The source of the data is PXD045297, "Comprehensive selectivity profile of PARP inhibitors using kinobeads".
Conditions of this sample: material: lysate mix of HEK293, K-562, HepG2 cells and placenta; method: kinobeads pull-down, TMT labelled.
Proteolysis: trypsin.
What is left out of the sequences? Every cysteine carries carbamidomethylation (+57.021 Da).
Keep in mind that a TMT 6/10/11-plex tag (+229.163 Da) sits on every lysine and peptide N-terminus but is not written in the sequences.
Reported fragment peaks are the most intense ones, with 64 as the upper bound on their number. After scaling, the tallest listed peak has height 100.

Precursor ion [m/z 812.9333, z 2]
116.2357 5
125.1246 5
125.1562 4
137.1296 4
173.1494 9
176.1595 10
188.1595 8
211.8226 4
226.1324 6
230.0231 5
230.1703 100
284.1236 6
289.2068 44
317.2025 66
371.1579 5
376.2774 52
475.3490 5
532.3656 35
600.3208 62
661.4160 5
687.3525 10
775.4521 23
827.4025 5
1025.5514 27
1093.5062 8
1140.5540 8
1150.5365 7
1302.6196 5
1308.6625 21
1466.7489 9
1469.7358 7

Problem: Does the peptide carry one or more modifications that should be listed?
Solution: No, none to report.

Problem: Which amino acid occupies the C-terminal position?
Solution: Lysine, written K.

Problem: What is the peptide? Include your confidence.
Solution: SPADSYNEGVK, high

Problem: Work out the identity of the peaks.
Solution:
  230.1703 whole tag
  284.1236 internal PAD
  289.2068 a1
  317.2025 b1
  371.1579 internal PADS
  376.2774 y1
  475.3490 y2
  532.3656 y3
  600.3208 b4
  661.4160 y4
  687.3525 b5
  775.4521 y5
  1025.5514 y7
  1093.5062 b8
  1150.5365 b9
  1308.6625 y10

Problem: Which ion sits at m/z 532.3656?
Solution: Peak at m/z 532.3656, assigned y3: the last 3 residues (GVK), charge 1+.

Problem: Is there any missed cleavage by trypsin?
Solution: No, none.

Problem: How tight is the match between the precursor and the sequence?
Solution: We calculate m/z 812.9328, so the error is +0.6 ppm.